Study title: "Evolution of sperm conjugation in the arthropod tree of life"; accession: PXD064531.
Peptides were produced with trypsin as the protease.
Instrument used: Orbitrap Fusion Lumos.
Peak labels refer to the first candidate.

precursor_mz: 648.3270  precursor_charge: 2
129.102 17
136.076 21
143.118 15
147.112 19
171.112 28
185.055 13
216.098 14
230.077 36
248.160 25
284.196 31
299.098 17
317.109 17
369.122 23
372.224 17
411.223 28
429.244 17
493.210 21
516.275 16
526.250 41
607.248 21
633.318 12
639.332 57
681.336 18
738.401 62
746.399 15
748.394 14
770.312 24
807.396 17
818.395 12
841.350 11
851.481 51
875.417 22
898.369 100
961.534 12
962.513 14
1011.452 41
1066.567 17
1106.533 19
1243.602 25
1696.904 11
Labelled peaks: 147.112: y1 +K | 248.160: y2 +T | 411.223: y3 +Y | 526.250: y4 +D | 639.332: y5 +I | 738.401: y6 +V | 851.481: y7 +L | 1066.567: y9 +SQ | 230.077: b2 +DN | 317.109: b3 +S | 129.102: y1-H2O | 961.534: y8-H2O | 962.513: y8-NH3 | 299.098: b3-H2O | 216.098: int SQ | 136.076: Imm-Y
Ranking:
1. DNSQLVIDYTK - 99%
PTMs: none; Error: -0.8 ppm; Matched intensity: 45%; Source protein: PLAT domain-containing protein (g.17164, A0A1B6EYU3); Location: 623-633; Observed mass: 1294.639 Da; Order not shown by the fragments: D1-N2
Likely co-fragmented peptide: GLLLGAYNGC[+57.0215]EK, 2+, precursor 647.83. Ions: 171.112: b2 | 284.196: b3 | 493.210: y4 | 607.248: y5 | 770.312: y6 | 841.350: y7 | 898.369: y8 | 1011.452: y9